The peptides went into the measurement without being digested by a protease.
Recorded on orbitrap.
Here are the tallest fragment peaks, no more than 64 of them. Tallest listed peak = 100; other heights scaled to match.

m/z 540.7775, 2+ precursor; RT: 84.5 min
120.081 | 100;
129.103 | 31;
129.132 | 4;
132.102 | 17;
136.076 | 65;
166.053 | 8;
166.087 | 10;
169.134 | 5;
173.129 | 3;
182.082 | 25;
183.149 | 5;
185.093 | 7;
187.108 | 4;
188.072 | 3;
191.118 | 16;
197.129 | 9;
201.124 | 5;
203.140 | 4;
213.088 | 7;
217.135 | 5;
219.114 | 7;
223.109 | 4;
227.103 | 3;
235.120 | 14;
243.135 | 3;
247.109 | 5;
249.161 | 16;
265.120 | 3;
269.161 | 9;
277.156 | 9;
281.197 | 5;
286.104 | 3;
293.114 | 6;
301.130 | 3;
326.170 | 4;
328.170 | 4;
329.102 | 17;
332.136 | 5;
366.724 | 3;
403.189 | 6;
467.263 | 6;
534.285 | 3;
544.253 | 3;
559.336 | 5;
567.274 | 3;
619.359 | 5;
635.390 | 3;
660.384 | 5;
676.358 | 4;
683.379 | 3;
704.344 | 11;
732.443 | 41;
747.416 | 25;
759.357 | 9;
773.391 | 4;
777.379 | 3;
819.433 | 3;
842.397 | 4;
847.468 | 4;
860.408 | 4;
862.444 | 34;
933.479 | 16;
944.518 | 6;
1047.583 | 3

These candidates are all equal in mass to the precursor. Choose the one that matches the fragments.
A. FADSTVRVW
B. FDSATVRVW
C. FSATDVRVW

A = FADSTVRVW. Looking at matched b and y ions, we get 6 for A, 4 for B and 3 for C.

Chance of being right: 0.99
Assigned peaks:
120.081: imm(F)
191.118: a2
219.114: b2
559.336: y4
660.384: y5
747.416: y6
862.444: y7
933.479: y8